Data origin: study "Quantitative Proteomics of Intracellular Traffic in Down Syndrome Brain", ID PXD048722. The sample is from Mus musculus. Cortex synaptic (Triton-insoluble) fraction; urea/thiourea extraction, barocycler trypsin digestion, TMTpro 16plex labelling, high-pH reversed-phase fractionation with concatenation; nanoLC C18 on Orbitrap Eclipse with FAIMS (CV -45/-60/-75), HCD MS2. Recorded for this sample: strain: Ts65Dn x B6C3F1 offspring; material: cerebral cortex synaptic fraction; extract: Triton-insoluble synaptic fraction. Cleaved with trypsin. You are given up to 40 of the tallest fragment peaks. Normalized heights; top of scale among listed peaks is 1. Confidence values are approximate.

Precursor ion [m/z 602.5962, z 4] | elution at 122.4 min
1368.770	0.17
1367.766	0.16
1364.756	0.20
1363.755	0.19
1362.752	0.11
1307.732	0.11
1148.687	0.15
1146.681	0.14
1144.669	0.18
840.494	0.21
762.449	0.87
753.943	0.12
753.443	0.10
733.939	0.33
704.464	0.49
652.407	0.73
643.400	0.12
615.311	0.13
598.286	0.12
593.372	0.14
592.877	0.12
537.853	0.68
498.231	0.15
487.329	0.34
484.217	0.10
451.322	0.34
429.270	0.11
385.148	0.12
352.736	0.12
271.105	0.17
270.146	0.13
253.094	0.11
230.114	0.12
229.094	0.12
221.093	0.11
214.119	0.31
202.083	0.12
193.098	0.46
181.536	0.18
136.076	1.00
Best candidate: VNNSSLIGVGYTQTLRPGVK[TMTpro]
Certainty: 0.99
Mods: a TMTpro tag on K20 | Formula: C100[13C]7H180N28[15N]2O32 | Calculated monoisotopic mass: 2406.3555 Da | Share of listed intensity explained: 75% | Bonds covered: 10 of 19 | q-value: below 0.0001 | Source protein: Non-selective voltage-gated ion channel VDAC2 (Vdac2, Q60930) | Location: 249-268 | Protein's organism: Mus musculus | Order not shown by the fragments: V1-N2, N3-L6, G8-V9, T12-Q13, L15-R16, P17-V19
Assignments:
1368.770	0.17 [?]
1367.766	0.16 [?]
1364.756	0.20 [?]
1363.755	0.19 [?]
1362.752	0.11 [?]
1307.732	0.11 [?]
1148.687	0.15 [?]
1146.681	0.14 [?]
1144.669	0.18 [?]
840.494	0.21 [y13(2+)]
762.449	0.87 [y11(2+)]
753.943	0.12 [y11-NH3(2+)]
753.443	0.10 [y11-H2O(2+)]
733.939	0.33 [y10(2+)]
704.464	0.49 [y4]
652.407	0.73 [y9(2+)]
643.400	0.12 [y9-H2O(2+)]
615.311	0.13 [b6]
598.286	0.12 [b6-NH3]
593.372	0.14 [y8-NH3(2+)]
592.877	0.12 [y8-H2O(2+)]
537.853	0.68 [y7(2+)]
498.231	0.15 [?]
487.329	0.34 [y6(2+)]
484.217	0.10 [b5-H2O]
451.322	0.34 [y1]
429.270	0.11 [?]
385.148	0.12 [?]
352.736	0.12 [y4(2+)]
271.105	0.17 [?]
270.146	0.13 [?]
253.094	0.11 [?]
230.114	0.12 [int. TQ]
229.094	0.12 [int. NN]
221.093	0.11 [int. GY]
214.119	0.31 [b2]
202.083	0.12 [int. NS]
193.098	0.46 [int. GY-CO]
181.536	0.18 [?]
136.076	1.00 [imm(Y)]